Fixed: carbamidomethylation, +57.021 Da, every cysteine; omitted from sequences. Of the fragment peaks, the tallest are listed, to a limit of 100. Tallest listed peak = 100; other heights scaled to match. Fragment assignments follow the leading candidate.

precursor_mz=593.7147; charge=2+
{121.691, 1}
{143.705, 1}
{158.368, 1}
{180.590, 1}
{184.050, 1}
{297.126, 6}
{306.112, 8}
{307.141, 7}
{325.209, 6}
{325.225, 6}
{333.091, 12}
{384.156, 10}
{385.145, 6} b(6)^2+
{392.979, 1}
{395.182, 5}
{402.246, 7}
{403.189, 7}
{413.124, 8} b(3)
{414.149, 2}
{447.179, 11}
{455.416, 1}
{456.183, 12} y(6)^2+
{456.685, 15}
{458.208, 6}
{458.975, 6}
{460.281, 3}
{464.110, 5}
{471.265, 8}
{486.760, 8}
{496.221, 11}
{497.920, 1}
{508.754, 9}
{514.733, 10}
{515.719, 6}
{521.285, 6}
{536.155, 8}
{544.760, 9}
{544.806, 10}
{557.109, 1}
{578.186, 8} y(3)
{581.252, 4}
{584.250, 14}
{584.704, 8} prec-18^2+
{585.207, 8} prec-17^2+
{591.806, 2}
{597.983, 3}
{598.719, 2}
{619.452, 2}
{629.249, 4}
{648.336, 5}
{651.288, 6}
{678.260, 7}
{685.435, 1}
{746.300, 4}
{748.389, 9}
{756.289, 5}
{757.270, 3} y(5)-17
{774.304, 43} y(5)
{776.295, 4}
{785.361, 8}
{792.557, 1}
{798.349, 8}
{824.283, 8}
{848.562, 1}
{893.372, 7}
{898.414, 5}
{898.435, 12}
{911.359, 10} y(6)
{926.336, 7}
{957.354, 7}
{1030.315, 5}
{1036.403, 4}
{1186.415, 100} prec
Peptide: CDHPVCY[Phospho]R (98%)
Matched intensity: 36%
Backbone bonds with an ion: 4 of 7
Protein's organism: Homo sapiens
Measured neutral mass: 1185.415 Da

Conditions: Source organism: Homo sapiens. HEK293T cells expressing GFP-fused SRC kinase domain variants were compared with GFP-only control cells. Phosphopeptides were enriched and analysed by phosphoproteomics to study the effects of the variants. The sample: strain: HEK293T; material: cell lysate; extract: TiO2 phosphopeptide enrichment. Digestion enzyme: trypsin.